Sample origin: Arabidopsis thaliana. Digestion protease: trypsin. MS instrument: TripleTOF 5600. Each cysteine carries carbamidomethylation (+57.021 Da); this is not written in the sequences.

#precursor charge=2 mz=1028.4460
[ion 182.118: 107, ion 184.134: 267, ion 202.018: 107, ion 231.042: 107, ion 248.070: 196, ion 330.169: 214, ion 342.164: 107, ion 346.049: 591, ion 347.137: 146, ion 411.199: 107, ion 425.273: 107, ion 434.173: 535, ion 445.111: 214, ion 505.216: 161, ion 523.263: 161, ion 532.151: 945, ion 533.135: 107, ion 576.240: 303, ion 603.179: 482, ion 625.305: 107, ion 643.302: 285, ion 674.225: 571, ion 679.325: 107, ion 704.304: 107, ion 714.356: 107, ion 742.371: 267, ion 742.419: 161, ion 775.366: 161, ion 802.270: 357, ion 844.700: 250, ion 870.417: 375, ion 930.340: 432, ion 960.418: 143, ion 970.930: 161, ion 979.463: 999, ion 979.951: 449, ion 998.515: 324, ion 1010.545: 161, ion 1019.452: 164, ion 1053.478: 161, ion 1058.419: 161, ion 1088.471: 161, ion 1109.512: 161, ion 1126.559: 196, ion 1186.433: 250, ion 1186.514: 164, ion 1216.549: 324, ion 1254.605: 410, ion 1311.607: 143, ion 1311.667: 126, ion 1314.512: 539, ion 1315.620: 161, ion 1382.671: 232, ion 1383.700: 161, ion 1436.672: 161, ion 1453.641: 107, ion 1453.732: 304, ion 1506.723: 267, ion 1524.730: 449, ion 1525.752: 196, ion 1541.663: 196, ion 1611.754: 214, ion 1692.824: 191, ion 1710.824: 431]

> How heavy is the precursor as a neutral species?
M = (m/z − 1.00728) × 2 = 2054.877 Da.

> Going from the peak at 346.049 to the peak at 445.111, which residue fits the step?
Observed 99.062, residue mass 99.068, matched to valine (V).

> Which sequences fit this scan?
SLEANQVQQQQGAAASVS[Phospho]C (99%)

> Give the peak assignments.
p-H3PO4++ (979.463); y4 (532.151); y2 (346.049); y6 (674.225); y12 (1314.512); y4-H3PO4 (434.173); y5 (603.179); b15 (1524.730); y9 (930.340); b17 (1710.824); b11 (1254.605); b8 (870.417); y8 (802.270); y12-H3PO4 (1216.549); b14 (1453.732); y6-H3PO4 (576.240); b6 (643.302); b7 (742.371); b15-H2O (1506.723); y11 (1186.433); b13 (1382.671); b3 (330.169); y3 (445.111); b16 (1611.754); b10 (1126.559); y2-H3PO4 (248.070); y14 (1541.663); b17-H2O (1692.824); p-H2O++ (1019.452); y11-H3PO4 (1088.471); y13-H3PO4 (1315.620); y5-H3PO4 (505.216); b10-NH3 (1109.512); b14-NH3 (1436.672); y3-H3PO4 (347.137); y10-H3PO4 (960.418); b12 (1311.607); b6-H2O (625.305); y8-H3PO4 (704.304)

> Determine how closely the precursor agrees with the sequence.
m/z calculated: 1028.4437. Resulting error: +2.2 ppm.

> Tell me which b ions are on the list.
b3, b6, b7, b8, b10, b11, b12, b13, b14, b15, b16 and b17.

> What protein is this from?
Methyl-CpG-binding domain-containing protein 10 (MBD10, Q9XI36), residues 366 to 384 (shared; other genes: 2).